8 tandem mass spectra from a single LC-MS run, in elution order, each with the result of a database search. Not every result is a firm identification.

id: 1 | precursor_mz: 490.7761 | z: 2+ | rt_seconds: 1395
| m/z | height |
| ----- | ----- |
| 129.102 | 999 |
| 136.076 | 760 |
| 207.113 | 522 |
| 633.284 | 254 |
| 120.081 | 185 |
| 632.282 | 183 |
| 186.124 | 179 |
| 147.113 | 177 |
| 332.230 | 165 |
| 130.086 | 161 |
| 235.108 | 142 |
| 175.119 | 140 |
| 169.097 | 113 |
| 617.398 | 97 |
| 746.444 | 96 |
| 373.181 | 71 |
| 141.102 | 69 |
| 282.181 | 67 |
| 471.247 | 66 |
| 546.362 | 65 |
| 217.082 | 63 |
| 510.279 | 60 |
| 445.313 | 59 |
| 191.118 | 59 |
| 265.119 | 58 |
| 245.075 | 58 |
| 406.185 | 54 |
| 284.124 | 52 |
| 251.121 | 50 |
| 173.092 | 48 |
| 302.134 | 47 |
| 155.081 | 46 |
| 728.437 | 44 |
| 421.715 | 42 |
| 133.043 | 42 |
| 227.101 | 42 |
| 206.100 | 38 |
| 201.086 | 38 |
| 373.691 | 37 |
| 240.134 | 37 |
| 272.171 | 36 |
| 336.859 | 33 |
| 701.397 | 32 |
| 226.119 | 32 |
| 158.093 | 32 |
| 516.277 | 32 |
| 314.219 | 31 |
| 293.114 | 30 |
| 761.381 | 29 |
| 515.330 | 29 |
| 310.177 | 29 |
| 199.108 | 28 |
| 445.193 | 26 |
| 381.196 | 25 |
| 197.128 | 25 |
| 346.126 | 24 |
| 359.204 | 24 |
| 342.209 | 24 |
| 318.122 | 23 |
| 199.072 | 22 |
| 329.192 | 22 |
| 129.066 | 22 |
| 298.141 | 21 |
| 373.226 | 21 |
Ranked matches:
  SFEALKASK - low, 60%
Marked peaks: imm F at 120.081, y1-18 at 129.102, y1-17 at 130.086, y1 at 147.113, a2 at 207.113, b2 at 235.108, y5 at 546.362, y6 at 617.398, y7-18 at 728.437, y7 at 746.444

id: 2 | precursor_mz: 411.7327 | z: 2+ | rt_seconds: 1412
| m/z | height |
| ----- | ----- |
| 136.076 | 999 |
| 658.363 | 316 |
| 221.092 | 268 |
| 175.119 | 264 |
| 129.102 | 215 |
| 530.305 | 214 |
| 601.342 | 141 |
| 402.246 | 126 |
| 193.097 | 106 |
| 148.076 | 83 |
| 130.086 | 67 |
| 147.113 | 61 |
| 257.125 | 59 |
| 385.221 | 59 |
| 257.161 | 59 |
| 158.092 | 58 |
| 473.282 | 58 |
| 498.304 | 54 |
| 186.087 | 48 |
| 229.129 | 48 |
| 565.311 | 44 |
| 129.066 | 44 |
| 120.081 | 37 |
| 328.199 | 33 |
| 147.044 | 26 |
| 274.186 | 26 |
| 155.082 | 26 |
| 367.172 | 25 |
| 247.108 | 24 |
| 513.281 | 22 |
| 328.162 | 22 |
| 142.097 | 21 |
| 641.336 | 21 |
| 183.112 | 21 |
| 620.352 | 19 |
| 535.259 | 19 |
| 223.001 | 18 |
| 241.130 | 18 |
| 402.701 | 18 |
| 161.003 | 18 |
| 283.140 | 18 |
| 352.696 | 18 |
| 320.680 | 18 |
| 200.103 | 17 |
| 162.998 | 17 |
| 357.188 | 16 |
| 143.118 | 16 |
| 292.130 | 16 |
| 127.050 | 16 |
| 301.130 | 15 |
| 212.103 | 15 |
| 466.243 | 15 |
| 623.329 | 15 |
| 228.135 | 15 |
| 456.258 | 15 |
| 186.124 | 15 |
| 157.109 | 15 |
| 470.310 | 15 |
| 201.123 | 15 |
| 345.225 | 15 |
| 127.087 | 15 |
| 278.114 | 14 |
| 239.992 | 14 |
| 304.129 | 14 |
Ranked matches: no confident match

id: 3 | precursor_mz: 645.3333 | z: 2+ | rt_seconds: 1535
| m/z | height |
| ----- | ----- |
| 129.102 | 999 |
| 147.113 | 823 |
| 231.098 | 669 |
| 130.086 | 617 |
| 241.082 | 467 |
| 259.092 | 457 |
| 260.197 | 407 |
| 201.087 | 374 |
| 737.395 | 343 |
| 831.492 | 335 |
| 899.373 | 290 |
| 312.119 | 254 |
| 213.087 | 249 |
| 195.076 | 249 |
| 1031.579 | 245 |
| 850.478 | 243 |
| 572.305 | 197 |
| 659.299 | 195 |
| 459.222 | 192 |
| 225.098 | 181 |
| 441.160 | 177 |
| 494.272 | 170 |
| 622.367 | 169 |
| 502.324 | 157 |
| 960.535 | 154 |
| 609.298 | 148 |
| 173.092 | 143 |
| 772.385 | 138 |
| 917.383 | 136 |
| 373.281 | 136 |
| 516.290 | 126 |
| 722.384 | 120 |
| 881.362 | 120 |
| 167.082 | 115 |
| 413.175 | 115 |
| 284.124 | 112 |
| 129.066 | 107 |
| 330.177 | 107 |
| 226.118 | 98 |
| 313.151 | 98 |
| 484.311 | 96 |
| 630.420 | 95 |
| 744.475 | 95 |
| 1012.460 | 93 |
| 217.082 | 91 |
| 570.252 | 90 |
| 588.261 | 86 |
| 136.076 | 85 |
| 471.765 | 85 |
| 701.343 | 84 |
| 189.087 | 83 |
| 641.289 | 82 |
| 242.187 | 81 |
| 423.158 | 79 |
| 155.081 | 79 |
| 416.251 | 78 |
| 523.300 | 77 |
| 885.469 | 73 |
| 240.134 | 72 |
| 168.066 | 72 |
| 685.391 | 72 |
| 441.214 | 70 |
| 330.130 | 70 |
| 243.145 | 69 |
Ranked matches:
  ISTNGDAEEILK - fairly high, 95%
Explained intensity: 37% | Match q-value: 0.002
Marked peaks: y1-18 at 129.102, y1-17 at 130.086, y1 at 147.113, y2-18 at 242.187, y2 at 260.197, int AEE-18 at 312.119, int AEE at 330.130, y3 at 373.281, y4-18 at 484.311, y4 at 502.324, b6-18 at 570.252, b6 at 588.261, b7-18 at 641.289, b7 at 659.299, b9-18 at 899.373, b9 at 917.383, b10-18 at 1012.460
Likely interfering peptide: SESHIDVYGRK (2+, m/z 645.83): b2 at 217.082, y4 at 523.300, y5 at 622.367, y6 at 737.395, y7 at 850.478

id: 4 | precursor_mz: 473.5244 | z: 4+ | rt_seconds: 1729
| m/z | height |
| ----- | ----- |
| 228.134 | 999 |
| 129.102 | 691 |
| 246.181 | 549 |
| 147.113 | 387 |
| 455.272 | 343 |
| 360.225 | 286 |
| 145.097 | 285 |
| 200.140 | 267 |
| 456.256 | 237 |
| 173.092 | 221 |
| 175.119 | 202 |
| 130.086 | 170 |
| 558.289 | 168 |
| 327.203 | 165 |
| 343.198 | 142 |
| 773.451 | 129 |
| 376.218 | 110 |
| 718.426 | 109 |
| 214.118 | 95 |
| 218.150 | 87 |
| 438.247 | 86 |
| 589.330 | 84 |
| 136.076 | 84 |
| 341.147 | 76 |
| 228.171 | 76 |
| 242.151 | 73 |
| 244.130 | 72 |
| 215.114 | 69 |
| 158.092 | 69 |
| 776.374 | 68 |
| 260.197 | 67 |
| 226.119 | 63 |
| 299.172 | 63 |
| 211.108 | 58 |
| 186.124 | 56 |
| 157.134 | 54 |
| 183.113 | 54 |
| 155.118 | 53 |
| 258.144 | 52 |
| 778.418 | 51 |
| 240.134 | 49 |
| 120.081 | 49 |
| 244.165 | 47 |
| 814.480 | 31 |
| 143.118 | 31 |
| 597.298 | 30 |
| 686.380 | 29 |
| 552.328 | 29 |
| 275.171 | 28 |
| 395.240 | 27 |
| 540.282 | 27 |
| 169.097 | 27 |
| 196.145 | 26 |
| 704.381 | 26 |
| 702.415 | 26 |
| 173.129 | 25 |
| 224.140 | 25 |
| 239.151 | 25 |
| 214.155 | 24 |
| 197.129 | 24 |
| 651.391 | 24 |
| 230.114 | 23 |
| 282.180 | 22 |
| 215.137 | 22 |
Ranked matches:
  VNIRPAPETVKKPQDAK - high, 99%
Explained intensity: 30% | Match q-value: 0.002
Marked peaks: y1-18 at 129.102, y1-17 at 130.086, y1 at 147.113, a2 at 186.124, y2-18 at 200.140, b2 at 214.118, y2 at 218.150, b4(2+) at 242.151, b3 at 327.203, y5-18 at 540.282, y5 at 558.289, b6 at 651.391, y6 at 686.380, y7 at 814.480

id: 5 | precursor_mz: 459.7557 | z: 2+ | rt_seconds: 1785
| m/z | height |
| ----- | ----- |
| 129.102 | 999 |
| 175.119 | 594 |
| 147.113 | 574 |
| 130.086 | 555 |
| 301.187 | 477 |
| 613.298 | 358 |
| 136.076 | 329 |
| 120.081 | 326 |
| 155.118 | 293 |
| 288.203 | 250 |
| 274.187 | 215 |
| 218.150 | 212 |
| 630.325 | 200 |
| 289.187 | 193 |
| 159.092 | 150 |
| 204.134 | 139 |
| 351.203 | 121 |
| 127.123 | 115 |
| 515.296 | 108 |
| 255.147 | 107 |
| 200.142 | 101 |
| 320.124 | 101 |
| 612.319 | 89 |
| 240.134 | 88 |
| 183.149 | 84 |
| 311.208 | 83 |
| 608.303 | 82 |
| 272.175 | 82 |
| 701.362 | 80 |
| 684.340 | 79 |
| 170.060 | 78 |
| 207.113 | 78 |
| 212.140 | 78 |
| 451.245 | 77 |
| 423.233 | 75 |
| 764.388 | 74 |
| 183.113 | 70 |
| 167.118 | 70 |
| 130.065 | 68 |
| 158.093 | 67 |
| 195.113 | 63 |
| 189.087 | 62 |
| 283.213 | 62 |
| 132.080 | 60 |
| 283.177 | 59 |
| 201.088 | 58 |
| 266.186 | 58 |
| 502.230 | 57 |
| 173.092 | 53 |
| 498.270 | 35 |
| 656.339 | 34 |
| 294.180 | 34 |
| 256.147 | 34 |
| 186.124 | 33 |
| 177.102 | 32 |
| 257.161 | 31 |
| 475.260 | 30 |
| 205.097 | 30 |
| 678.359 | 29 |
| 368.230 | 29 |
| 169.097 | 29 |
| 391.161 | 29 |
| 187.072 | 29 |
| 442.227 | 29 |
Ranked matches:
  ESERKAAK - very low, 35%
  QNSTAKAAK - very low, 20%
More than one peptide fits the precursor and some of the fragments.
Marked peaks (first sequence): y1-18 at 129.102, y1-17 at 130.086, y1 at 147.113, a2 at 189.087, y2-18 at 200.142, y2 at 218.150, y3 at 289.187, precursor-17(2+) at 451.245, b4 at 502.230, b5-18 at 612.319, b5-17 at 613.298, b5 at 630.325, b6-17 at 684.340, b6 at 701.362

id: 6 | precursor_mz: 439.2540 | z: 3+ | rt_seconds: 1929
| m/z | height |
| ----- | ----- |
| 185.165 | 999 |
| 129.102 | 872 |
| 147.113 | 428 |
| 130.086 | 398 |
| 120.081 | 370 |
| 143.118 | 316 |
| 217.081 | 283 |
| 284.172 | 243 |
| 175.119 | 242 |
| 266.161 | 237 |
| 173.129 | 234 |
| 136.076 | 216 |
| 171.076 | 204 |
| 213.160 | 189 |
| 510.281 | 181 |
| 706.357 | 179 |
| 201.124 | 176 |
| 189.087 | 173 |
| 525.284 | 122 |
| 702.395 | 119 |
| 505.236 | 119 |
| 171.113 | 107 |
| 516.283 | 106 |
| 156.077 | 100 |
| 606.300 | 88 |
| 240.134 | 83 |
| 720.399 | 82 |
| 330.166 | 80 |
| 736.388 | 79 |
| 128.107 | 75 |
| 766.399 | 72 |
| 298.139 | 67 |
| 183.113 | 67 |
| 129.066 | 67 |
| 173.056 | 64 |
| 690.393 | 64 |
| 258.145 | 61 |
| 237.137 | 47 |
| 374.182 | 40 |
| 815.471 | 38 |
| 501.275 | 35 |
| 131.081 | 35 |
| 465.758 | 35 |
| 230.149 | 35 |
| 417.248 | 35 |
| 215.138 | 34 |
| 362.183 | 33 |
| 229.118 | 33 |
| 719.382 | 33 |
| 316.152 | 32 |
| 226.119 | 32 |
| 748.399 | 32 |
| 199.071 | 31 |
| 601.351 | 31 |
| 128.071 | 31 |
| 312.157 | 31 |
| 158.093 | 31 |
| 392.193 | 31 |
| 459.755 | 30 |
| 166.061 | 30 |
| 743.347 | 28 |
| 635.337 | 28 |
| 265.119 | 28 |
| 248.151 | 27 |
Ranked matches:
  KRESLHSLAFK - very low, 30%
Marked peaks: imm F at 120.081, y1-18 at 129.102, y1-17 at 130.086, y1 at 147.113, y3(2+) at 183.113, b4 at 501.275, y9(2+) at 516.283, y6 at 702.395, y7 at 815.471

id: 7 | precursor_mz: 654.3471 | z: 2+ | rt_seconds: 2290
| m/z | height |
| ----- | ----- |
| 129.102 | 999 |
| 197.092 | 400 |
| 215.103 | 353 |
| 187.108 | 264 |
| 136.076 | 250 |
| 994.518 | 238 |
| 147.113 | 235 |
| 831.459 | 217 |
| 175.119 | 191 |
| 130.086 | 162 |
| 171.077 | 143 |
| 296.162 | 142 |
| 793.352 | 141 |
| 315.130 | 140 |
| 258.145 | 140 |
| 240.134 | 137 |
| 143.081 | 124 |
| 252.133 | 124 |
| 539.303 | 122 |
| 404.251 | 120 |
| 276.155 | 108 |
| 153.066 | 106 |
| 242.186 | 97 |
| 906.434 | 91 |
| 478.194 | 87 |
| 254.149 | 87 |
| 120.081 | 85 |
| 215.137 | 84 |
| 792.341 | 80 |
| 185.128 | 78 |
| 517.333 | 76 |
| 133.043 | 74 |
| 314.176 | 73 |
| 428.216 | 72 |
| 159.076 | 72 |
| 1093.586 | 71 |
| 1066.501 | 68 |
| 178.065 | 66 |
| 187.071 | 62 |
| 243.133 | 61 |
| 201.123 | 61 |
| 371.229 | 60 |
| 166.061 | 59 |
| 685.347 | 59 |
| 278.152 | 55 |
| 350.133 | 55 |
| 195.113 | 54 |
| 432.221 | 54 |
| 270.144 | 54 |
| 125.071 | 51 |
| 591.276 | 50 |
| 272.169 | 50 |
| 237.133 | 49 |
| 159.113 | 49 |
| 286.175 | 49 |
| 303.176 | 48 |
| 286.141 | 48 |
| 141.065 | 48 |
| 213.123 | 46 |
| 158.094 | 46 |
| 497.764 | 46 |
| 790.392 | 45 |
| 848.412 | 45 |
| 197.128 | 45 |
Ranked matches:
  LKEFGNTLEEK - fairly high, 85%
Explained intensity: 27% | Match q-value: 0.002
Marked peaks: imm F at 120.081, y1-18 at 129.102, y1-17 at 130.086, y1 at 147.113, b2 at 242.186, y2-18 at 258.145, y2 at 276.155, b3 at 371.229, y7 at 790.392, y9 at 1066.501

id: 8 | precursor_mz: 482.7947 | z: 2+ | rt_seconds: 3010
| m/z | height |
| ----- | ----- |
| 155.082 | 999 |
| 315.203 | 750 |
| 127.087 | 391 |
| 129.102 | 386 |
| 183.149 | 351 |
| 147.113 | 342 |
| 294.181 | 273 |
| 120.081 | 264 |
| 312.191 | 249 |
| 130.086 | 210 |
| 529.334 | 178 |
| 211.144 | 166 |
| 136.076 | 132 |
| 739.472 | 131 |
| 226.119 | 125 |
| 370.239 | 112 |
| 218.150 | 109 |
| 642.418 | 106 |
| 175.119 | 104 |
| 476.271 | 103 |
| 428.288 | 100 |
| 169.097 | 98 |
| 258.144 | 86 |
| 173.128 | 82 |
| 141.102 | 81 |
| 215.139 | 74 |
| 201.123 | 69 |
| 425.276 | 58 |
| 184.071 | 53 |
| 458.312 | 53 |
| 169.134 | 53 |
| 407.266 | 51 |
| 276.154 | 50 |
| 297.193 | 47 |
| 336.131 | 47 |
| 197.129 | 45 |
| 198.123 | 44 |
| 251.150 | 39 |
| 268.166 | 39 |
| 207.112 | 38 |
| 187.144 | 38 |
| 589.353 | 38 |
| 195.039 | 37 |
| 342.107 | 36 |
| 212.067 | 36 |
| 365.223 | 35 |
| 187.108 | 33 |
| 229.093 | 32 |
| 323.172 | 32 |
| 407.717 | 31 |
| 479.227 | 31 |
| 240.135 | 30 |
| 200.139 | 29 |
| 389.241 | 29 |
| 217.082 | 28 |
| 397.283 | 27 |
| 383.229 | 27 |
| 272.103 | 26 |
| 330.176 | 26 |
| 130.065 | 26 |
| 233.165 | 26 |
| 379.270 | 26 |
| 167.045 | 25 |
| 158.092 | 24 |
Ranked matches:
  KSSLIAAFK - low, 50%
Marked peaks: imm F at 120.081, y1-18 at 129.102, y1-17 at 130.086, y1 at 147.113, b2-18 at 198.123, y2 at 294.181, y3 at 365.223, b5 at 529.334

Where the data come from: Protease used: trypsin. The measurements were made on Q Exactive.